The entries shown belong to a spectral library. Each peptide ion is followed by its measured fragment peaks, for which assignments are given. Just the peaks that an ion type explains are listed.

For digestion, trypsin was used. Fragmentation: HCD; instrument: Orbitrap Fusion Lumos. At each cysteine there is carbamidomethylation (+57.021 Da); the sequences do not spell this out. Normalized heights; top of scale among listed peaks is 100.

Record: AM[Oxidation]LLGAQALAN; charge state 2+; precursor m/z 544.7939
133.061 60 y1
186.087 40 y2-H2O
187.071 27 y2-NH3
204.098 26 y2
219.080 93 b2
257.125 44 int(GAQ)
332.166 42 b3
445.244 29 b4
502.268 50 b5
509.308 32 b6-CH4SO
573.305 100 b6
701.364 73 b7
772.404 68 b8
Chance of being right: 0.99

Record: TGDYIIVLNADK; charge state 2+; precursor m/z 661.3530
147.113 5 y1
159.076 22 b2
185.165 6 int(IV-CO)
213.160 9 int(IV)
244.129 24 y2-H2O
245.114 5 y2-NH3
249.160 15 int(YI-CO)
251.102 10 int(DY-CO)
262.140 10 y2
274.103 98 b3
277.155 10 int(YI)
279.097 9 int(DY)
299.172 6 int(LNA)
326.245 8 int(IIV)
333.177 11 y3
336.117 6 int(GDY)
392.181 5 int(DYI)
398.238 5 int(VLNA)
409.171 28 a4
414.196 7 int(LNAD)
419.154 6 b4-H2O
430.191 7 y4-NH3
437.166 32 b4
447.219 34 y4
522.256 12 a5
532.238 8 b5-H2O
550.250 10 b5
560.302 35 y5
659.371 54 y6
772.455 100 y7
885.539 39 y8
1048.597 9 y9
1163.626 6 y10
Chance of being right: 0.99